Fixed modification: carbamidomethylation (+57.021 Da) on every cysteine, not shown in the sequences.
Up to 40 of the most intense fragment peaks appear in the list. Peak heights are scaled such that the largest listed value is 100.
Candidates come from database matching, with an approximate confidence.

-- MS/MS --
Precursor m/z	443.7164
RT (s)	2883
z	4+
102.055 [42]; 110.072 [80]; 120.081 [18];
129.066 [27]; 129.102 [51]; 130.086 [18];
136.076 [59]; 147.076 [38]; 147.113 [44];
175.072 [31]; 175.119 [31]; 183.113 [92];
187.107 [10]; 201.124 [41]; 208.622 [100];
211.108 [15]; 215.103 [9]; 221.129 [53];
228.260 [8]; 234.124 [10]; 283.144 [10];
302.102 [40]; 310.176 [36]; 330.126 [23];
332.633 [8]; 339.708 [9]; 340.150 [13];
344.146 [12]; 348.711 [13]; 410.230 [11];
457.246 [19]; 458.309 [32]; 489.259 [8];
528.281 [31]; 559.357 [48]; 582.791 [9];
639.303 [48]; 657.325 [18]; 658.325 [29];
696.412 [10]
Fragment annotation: [(175.119, "y1 +R"), (458.309, "y4 +GIL"), (559.357, "y5 +T"), (696.412, "y6 +H"), (348.711, "y6^2"), (175.072, "b2 +SS"), (339.708, "y6-18^2"), (147.076, "a2"), (102.055, "imm. E"), (110.072, "imm. H")]
Sequence: SSDDGKEDIEHTGILR 90%
Mods: none | Chemical formula: C72H118N22O30 | Calculated mass: 1770.8384 Da | Intensity explained: 28% | Bond coverage: 5 of 15 | Order taken from the database: D3-E10, G13-L15

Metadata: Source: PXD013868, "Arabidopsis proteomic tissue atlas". The sample is from Arabidopsis thaliana. Sample details: strain: Columbia-0; genotype: wild type. The digest was prepared with trypsin. Run on Q Exactive HF, fragmented with HCD.